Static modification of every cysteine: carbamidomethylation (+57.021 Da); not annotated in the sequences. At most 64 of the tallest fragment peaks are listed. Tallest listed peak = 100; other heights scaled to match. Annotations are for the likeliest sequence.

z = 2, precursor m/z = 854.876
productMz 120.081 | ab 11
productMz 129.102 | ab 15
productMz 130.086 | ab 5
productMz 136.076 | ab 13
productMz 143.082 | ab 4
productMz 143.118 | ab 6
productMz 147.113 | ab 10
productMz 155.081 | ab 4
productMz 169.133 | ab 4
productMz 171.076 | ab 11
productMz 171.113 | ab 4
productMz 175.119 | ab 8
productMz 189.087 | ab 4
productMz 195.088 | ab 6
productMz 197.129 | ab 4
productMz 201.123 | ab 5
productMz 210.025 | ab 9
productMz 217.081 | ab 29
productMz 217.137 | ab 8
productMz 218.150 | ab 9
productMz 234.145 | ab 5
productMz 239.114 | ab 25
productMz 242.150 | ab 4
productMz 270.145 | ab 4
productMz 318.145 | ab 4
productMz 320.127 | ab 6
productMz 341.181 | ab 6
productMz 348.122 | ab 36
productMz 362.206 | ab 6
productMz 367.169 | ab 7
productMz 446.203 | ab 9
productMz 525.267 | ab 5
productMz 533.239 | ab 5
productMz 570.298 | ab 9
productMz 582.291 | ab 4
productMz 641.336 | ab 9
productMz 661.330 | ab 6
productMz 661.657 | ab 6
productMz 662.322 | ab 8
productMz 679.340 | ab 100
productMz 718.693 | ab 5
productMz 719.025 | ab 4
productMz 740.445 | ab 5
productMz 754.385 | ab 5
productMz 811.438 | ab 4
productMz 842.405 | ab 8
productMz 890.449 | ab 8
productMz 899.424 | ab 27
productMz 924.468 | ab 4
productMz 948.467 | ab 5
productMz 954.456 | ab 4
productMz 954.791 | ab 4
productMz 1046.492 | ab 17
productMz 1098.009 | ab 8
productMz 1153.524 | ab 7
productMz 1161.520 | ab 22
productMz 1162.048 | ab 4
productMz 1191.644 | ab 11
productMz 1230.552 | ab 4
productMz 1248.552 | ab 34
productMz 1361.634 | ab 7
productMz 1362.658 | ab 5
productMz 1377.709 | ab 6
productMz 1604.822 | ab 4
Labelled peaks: y1 147.113, y2 234.145, y3 362.206, y4 525.267, y5 582.291, y6 679.340, y7 842.405, y8 899.424, y9 1046.492, y10 1161.520, y11 1248.552, y12 1361.634, b2 217.081, b3 348.122, y1-H2O 129.102, y1-NH3 130.086, y6-H2O 661.330, y11-H2O 1230.552, a2 189.087, a3 320.127, internal PG 155.081, internal LS 201.123, internal GYP 318.145, internal PGYQ 446.203, internal PGYQS 533.239, imm F 120.081, imm Y 136.076
Rank 1: TDMLSN(+0.98)FGYPGYQSK, near certain
Mods: deamidation on N6
Chemical formula: C76H109N17O26S
Matched intensity: 62%
Species: Homo sapiens
Residues the ladder does not order: T1-D2

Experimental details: Derived from Homo sapiens. Experimental condition: material: lung tissue; clinical group: adjacent non-malignant lung tissue; method: nanoLC-MS/MS, Q Exactive Plus, data-dependent, label-free. Which fragmentation method? HCD.